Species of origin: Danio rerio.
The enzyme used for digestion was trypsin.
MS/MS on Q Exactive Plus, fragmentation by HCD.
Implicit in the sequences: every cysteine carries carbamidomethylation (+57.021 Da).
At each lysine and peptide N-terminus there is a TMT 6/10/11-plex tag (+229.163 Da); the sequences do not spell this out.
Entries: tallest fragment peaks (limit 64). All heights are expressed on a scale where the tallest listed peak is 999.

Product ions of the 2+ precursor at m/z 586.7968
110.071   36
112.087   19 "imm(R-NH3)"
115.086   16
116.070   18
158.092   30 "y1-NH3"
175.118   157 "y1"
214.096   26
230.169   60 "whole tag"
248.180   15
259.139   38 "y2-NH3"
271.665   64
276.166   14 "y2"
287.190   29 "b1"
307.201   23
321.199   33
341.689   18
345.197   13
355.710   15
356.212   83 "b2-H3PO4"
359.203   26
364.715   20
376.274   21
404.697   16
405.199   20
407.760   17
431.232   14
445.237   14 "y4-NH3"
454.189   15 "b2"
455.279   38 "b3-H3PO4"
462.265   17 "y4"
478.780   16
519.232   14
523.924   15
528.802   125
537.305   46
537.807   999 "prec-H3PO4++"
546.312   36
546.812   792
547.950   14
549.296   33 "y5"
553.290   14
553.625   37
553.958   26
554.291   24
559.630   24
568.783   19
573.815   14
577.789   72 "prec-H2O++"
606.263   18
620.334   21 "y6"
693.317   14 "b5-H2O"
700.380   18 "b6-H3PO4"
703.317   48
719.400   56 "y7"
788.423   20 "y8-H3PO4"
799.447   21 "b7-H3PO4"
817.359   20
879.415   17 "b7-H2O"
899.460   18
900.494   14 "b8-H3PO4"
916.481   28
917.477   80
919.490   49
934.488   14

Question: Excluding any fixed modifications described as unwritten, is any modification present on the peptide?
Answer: Affirmative: phosphorylation on S2.

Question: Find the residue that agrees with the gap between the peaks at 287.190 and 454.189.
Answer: Observed 166.999, residue mass 166.998, matched to serine (S) with phosphorylation.

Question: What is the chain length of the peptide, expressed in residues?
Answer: A total of 9 residues.

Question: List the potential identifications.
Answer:
1) GS[Phospho]VASSVTR [0.99]

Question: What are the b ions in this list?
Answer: b1 and b2.

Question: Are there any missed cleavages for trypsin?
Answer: Missed sites: 0.

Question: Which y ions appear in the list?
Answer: y1, y2, y4, y5, y6 and y7.